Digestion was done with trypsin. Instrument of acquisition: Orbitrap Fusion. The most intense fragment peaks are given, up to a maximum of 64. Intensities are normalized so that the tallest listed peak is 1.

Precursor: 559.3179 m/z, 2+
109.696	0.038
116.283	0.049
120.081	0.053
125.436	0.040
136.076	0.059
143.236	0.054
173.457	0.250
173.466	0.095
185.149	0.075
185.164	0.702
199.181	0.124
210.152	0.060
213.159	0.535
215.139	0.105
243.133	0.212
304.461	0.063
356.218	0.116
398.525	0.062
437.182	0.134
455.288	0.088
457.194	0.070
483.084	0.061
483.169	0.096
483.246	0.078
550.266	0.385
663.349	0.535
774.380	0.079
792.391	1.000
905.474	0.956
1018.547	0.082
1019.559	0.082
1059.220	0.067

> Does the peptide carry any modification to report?
Yes, it is modified: carboxymethylation on C7.

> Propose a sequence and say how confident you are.
VLIEILC[+58.0055]TR (99%)

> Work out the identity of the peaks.
y(3) = 437.182, y(4) = 550.266, y(5) = 663.349, y(6) = 792.391, y(7) = 905.474, b(2) = 213.159, b(4) = 455.288, y(6)-H2O = 774.380, a(2) = 185.164, IE-CO internal = 215.139, IE internal = 243.133, LIE internal = 356.218

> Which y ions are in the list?
y3, y4, y5, y6 and y7.

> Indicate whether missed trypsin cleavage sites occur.
Missed cleavages: none.

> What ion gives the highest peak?
The signal at m/z 792.391 corresponds to y(6), namely the last 6 residues (EILCTR), charge 1+.

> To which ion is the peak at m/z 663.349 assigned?
m/z 663.349 is identified as y(5), representing the last 5 residues (ILCTR), charge 1+.